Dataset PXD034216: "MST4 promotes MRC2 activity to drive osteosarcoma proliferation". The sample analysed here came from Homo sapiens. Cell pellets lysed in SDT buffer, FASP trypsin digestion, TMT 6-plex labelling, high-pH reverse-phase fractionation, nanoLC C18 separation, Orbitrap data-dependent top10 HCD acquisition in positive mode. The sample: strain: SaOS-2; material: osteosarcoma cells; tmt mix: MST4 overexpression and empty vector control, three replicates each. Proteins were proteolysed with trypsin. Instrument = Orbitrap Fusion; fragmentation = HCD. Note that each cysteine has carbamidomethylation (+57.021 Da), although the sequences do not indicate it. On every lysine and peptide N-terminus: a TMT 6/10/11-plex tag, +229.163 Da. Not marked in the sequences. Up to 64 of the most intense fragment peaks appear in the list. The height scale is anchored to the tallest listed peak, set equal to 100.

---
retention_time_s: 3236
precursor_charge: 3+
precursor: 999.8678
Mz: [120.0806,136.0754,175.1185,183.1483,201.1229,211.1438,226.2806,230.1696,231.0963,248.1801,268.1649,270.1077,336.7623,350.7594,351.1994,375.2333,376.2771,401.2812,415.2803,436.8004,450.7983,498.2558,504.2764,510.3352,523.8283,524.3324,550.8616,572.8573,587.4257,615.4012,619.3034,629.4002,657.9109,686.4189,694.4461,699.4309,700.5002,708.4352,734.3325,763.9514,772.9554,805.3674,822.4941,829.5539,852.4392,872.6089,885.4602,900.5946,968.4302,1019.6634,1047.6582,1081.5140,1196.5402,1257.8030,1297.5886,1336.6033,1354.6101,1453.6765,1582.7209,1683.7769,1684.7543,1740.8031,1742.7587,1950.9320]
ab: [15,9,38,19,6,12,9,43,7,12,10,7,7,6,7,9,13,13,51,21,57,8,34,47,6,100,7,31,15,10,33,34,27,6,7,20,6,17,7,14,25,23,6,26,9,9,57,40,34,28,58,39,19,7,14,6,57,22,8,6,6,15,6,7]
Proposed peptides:
  KLEAFPLGTEVGTDIYADDETVR: 0.99
Chemical formula: C128[13C]8H215N29[15N]2O44 | Calculated mass: 2996.5748 Da | Matched intensity: 80% | Backbone bonds with an ion: 21 of 22 | From protein: Sodium channel and clathrin linker 1 (SCLT1, Q96NL6) | Position in protein: 109-131 | Organism: Homo sapiens | Observed mass: 2996.582 Da
Marked peaks: 524.3324 (b5++); 1047.6582 (b5); 450.7983 (b4++); 1354.6101 (y12); 415.2803 (b3++); 230.1696 (tag ion); 900.5946 (b4); 1081.5140 (y9); 175.1185 (y1); 968.4302 (y8); 504.2764 (y4); 629.4002 (b7++); 619.3034 (y5); 572.8573 (b6++); 1019.6634 (a5); 657.9109 (b8++); 829.5539 (b3); 772.9554 (b10++); 805.3674 (y7); 1453.6765 (y13); 699.4309 (b9-H2O++); 183.1483 (internal PL-CO); 1196.5402 (y10); 708.4352 (b9++); 120.0806 (immonium F); 1740.8031 (y16); 587.4257 (b1); 1297.5886 (y11); 763.9514 (b10-H2O++); 211.1438 (internal PL); 268.1649 (internal PLG); 375.2333 (y3); 136.0754 (immonium Y); 498.2558 (internal PLGTE); 1582.7209 (y14); 1257.8030 (b7); 734.3325 (y6); 1950.9320 (y18); 231.0963 (internal TE); 822.4941 (b11++); 1683.7769 (y15); 350.7594 (b2++); 1336.6033 (y12-H2O); 201.1229 (internal TV)